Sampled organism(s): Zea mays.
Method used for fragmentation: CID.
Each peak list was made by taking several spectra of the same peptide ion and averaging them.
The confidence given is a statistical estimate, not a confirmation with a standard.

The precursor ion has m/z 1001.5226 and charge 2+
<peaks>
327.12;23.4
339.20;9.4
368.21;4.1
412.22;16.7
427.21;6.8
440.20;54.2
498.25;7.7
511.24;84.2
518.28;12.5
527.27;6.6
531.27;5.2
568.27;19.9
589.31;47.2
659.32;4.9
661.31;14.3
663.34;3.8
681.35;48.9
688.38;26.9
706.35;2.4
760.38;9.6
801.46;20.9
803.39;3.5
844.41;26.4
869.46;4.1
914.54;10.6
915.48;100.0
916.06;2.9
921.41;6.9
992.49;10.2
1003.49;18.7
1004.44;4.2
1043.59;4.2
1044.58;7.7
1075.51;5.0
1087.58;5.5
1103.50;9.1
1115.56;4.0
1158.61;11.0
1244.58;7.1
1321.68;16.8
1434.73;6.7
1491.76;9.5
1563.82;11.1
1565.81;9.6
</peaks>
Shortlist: {"GDPGIAGLYDELLVAEELK": "confident, 99%"}
Modified residues: none
Calculated monoisotopic mass: 2001.0306 Da
Bond coverage: 13 of 18
Protein match: Phosphoenolpyruvate carboxylase 1 (PEP1, P04711)
Organism: Zea mays
Stretches of unproven order: G1-D2, P3-G4, E16-K19
Assigned peaks: 518.28 is y4, 589.31 is y5, 688.38 is y6, 801.46 is y7, 914.54 is y8, 1043.59 is y9, 1158.61 is y10, 1321.68 is y11, 1434.73 is y12, 1491.76 is y13, 915.48 is y17^2+, 327.12 is b4, 440.20 is b5, 511.24 is b6, 568.27 is b7, 681.35 is b8, 844.41 is b9, 663.34 is b8-H2O, 412.22 is a5, 992.49 is precursor-H2O^2+, 339.20 is int PGIA